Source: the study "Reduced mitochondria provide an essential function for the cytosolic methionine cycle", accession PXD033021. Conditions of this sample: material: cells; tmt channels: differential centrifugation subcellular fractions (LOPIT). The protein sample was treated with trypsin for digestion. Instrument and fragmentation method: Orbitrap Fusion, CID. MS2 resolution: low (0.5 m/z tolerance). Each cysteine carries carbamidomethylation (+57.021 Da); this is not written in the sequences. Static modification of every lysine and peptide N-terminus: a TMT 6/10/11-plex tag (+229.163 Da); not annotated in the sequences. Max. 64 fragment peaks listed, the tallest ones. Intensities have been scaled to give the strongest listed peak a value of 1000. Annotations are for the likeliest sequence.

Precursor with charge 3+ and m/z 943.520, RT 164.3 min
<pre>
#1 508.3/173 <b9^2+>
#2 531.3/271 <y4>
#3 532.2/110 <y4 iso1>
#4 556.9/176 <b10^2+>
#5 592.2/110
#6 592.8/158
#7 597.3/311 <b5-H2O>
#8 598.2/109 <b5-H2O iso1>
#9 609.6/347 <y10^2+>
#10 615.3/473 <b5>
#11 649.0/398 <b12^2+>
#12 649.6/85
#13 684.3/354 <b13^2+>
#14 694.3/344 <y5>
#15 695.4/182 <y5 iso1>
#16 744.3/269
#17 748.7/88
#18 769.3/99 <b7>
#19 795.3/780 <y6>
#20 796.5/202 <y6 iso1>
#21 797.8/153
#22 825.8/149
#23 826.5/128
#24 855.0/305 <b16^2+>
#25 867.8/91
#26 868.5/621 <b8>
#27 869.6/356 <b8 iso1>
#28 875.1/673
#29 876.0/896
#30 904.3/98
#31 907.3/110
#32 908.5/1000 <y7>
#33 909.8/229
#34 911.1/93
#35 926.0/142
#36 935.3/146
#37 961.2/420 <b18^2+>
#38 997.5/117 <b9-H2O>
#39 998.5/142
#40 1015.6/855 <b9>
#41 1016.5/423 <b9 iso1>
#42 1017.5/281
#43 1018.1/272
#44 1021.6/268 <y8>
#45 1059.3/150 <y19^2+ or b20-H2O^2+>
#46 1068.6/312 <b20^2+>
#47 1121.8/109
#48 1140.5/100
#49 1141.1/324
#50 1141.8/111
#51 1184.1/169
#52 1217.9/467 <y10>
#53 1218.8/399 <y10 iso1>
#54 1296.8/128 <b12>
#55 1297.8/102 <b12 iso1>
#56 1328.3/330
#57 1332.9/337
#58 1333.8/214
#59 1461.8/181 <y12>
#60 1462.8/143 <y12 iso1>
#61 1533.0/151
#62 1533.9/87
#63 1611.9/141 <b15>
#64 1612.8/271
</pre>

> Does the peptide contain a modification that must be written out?
No, there is none to report.

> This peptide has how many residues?
25 residues in total.

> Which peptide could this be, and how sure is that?
VAGGTPGVFPALAEDPVILTYDQLR [near certain]

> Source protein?
DDB1-CUL4 associated factor (PAPYR_8377, A0ABQ8UG83), residues 394 to 418.

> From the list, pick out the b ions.
b5, b7, b8, b9, b10, b12, b13, b15, b16, b18 and b20.

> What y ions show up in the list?
y4, y5, y6, y7, y8, y10 and y12.